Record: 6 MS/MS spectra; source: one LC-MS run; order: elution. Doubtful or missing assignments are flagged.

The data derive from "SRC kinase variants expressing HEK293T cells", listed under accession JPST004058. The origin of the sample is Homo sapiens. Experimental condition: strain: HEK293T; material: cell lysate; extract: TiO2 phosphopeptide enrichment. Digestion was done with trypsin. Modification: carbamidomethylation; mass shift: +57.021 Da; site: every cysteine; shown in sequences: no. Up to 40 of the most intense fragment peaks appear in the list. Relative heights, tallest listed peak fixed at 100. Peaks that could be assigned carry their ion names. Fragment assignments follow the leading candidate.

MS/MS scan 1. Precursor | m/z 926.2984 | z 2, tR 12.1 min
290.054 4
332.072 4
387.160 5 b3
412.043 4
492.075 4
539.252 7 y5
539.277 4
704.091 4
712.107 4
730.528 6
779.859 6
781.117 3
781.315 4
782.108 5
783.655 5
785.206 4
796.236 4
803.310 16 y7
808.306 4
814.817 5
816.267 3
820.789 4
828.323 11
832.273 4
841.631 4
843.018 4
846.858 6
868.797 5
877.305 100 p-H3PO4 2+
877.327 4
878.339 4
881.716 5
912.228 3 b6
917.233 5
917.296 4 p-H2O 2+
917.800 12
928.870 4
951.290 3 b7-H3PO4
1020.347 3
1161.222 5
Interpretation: DRDY(ph)S(ph)DHPS(ph)GGSYR
Probability: 0.20
Close rivals: DRDY(ph)S(ph)DHPSGGSY(ph)R - 0.10; DRDY(ph)S(ph)DHPSGGS(ph)YR - 0.05
Same sequence; the site is what is uncertain.

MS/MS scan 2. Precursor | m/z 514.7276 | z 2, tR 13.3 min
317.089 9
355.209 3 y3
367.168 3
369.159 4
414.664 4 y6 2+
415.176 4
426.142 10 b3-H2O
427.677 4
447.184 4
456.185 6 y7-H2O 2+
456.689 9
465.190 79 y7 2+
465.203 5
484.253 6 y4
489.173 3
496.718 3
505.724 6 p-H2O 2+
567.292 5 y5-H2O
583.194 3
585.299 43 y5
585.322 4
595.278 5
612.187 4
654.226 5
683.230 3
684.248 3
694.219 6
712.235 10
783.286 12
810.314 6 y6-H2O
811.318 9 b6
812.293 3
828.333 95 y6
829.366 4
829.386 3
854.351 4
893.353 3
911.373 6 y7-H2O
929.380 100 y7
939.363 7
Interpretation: VTY(ph)TEHAK
Probability: 0.99
Close rivals: none
PTMs: phosphorylation on Y3 | Error: +3.0 ppm | Bonds covered: 6 of 7 | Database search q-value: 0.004 | Species: Homo sapiens

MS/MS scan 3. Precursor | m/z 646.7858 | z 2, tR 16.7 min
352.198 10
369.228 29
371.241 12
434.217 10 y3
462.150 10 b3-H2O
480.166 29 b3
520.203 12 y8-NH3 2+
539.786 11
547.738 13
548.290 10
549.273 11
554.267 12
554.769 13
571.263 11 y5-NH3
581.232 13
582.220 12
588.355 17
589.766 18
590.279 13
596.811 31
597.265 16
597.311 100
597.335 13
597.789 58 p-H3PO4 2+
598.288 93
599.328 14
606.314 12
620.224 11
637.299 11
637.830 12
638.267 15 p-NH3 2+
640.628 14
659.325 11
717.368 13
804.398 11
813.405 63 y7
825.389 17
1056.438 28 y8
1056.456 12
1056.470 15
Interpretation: HVY(ph)PQPGMQR
Probability: 0.55
Close rivals: none

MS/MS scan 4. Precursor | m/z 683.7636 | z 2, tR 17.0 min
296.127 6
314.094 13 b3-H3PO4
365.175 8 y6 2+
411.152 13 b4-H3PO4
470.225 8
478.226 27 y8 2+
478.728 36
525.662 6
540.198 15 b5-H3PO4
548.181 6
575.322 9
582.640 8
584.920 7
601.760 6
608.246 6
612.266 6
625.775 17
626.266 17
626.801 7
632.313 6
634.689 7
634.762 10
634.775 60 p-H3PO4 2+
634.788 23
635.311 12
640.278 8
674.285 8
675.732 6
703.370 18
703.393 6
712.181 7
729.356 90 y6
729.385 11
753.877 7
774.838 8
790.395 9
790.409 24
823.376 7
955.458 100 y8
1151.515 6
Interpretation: DS(ph)EPEPEDNVR
Probability: 0.55
Close rivals: none

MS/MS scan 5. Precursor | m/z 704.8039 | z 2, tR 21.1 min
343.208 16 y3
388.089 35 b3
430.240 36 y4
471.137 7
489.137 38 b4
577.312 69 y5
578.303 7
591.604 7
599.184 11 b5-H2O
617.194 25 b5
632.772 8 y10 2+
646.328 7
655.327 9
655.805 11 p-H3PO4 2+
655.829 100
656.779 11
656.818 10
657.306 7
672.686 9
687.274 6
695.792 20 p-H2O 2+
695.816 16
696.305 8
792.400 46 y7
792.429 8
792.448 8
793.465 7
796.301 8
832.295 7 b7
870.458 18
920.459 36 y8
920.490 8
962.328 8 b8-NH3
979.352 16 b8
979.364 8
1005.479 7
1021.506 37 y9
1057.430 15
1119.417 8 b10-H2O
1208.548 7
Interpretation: SGY(ph)TQSQFSAPR
Probability: 0.99
Close rivals: none
PTMs: phosphorylation on Y3 | Error: +8.0 ppm | Bonds covered: 7 of 11 | Species: Homo sapiens

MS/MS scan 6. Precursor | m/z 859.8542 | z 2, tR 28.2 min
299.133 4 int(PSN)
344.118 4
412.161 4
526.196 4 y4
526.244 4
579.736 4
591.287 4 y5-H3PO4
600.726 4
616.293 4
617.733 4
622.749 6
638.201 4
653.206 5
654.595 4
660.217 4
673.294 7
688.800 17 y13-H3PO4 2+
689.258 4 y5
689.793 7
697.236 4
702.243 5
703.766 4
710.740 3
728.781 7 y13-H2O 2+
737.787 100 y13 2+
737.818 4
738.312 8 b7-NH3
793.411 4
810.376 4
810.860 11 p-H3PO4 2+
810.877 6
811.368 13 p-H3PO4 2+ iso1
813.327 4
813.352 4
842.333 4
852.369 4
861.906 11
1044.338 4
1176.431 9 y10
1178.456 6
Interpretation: LMPSNPDSGMYS(ph)PSR
Probability: 0.50
Close rivals: LMPSNPDSGMYSPS(ph)R - 0.25
Same sequence; the site is what is uncertain.